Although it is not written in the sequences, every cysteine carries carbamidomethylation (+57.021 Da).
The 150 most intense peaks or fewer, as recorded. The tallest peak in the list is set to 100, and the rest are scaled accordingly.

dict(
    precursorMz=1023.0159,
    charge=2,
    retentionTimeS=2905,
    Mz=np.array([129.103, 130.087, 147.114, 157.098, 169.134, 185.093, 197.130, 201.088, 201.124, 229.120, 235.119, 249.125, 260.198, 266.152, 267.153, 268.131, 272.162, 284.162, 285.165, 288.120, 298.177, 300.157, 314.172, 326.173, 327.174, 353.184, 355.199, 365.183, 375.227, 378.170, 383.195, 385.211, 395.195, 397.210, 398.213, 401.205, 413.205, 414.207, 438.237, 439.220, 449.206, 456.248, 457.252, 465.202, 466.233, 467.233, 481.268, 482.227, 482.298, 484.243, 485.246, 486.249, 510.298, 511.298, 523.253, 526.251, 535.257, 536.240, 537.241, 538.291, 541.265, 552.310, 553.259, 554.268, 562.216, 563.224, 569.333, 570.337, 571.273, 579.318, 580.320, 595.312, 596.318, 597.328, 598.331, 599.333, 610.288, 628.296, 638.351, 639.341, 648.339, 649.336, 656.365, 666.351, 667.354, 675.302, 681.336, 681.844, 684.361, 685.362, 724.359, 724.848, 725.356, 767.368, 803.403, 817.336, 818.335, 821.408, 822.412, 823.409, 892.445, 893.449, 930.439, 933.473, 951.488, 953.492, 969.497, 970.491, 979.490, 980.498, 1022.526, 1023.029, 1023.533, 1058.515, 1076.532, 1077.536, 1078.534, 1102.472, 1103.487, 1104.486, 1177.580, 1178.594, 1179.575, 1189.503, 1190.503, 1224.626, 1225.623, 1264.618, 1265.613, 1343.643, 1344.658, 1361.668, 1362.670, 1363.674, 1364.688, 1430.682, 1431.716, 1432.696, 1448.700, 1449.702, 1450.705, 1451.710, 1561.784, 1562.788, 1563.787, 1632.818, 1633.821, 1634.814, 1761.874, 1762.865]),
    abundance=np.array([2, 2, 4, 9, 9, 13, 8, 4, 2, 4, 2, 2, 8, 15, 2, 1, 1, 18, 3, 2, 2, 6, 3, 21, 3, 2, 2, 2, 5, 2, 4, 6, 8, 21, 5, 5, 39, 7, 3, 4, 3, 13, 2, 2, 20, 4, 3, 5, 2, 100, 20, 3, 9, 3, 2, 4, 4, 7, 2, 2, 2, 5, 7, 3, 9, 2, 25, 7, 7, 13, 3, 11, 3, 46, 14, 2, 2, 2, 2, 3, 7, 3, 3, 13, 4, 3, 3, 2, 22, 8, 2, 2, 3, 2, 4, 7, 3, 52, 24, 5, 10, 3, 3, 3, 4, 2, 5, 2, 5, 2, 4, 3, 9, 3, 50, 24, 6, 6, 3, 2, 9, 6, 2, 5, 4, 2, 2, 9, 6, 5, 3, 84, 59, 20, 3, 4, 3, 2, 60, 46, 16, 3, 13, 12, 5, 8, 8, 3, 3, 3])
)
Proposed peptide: SPVQ(deam)AISPSTPSAPEGYDLK
Confidence: 0.99
Modifications: deamidation on Q4; Backbone bonds with an ion: 17 of 19; Source protein: F-box only protein 42 (FBXO42, Q6P3S6); Order not fixed by the main ion series: S1-P2, P11-S12
Ions assigned:
129.10,y1-H2O
130.09,y1-NH3
147.11,y1
157.10,a2
169.13,int. PV-CO
185.09,b2
197.13,int. PV
201.09,int. Q(deam)A
201.12,int. IS
229.12,int. VQ(deam)
260.20,y2
266.15,b3-H2O
267.15,b3-H2O+i
272.16,int. AIS
284.16,b3
285.17,b3+i
298.18,int. ISP
300.16,int. VQ(deam)A
314.17,int. Q(deam)AI
326.17,int. PVQ(deam)
327.17,int. PVQ(deam)+i
353.18,int. PSAP
375.23,y3
383.20,int. PSTP
385.21,a4
395.20,b4-H2O
397.21,int. PVQ(deam)A
398.21,int. PVQ(deam)A+i
401.21,int. Q(deam)AIS
413.21,b4
414.21,b4+i
449.21,int. GYDL
456.25,a5
457.25,a5+i
466.23,b5-H2O
467.23,b5-H2O+i
482.23,int. PSAPE
484.24,b5
485.25,b5+i
486.25,b5+2i
510.30,int. PVQ(deam)AI
511.30,int. PVQ(deam)AI+i
538.29,y4
541.27,int. PSTPSA
562.22,int. PEGYD
563.22,int. PEGYD+i
569.33,a6
570.34,a6+i
579.32,b6-H2O
580.32,b6-H2O+i
595.31,y5
596.32,y5+i
597.33,b6
598.33,b6+i
599.33,b6+2i
656.37,a7
666.35,b7-H2O
667.35,b7-H2O+i
675.30,int. PEGYDL
681.34,y13(2+)
681.84,y13(2+)+i
684.36,b7
685.36,b7+i
724.36,y6
724.85,y14(2+)
725.36,y14(2+)+i
803.40,y7-H2O
821.41,y7
822.41,y7+i
823.41,y7+2i
892.45,y8
893.45,y8+i
951.49,b10-H2O
969.50,b10
1058.52,y10-H2O
1076.53,y10
1077.54,y10+i
1078.53,y10+2i
1177.58,y11
1224.63,b13
1225.62,b13+i
1264.62,y12
1265.61,y12+i
1361.67,y13
1362.67,y13+i
1363.67,y13+2i
1364.69,y13+3i
1430.68,y14-H2O
1432.70,b15-H2O
1448.70,y14
1449.70,y14+i
1450.71,y14+2i
1451.71,y14+3i
1561.78,y15
1562.79,y15+i
1563.79,y15+2i
1632.82,y16
1633.82,y16+i
1634.81,y16+2i
1761.87,y17
1762.87,y17+i

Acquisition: Taxon: Homo sapiens. Which fragmentation method? HCD.